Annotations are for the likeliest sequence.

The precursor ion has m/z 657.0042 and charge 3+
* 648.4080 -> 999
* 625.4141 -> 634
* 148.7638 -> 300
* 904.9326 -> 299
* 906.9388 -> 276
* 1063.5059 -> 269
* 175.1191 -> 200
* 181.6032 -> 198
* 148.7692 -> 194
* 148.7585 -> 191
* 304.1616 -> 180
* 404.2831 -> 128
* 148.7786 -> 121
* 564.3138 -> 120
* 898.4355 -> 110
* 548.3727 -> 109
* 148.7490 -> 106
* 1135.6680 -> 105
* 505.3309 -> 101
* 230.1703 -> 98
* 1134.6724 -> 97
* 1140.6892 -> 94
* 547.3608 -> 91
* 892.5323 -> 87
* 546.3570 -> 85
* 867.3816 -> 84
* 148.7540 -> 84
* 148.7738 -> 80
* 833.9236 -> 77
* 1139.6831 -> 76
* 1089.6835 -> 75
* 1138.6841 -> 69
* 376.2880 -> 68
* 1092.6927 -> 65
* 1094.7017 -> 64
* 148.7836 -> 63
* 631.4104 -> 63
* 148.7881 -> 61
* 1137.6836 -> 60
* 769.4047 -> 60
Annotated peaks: y9 at 1063.5059; y1 at 175.1191; y2 at 304.1616; b2 at 564.3138; y7 at 867.3816
Suggested sequence: [+304.2071]-MQWRPVAFSEEER, 0.80
Precursor neutral mass: 1967.991 Da

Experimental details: The sample was taken from Mus musculus. The study develops a luminescence-based high-throughput assay for GLUT4 translocation and identifies a small-molecule insulin sensitizer that acts through Unc119 proteins, independently of PPAR. Proteomics samples were TMTpro 16-plex labelled, pooled and fractionated, so each run holds a mix of conditions. The enzyme used for digestion was trypsin. These are HCD spectra acquired on Orbitrap Eclipse.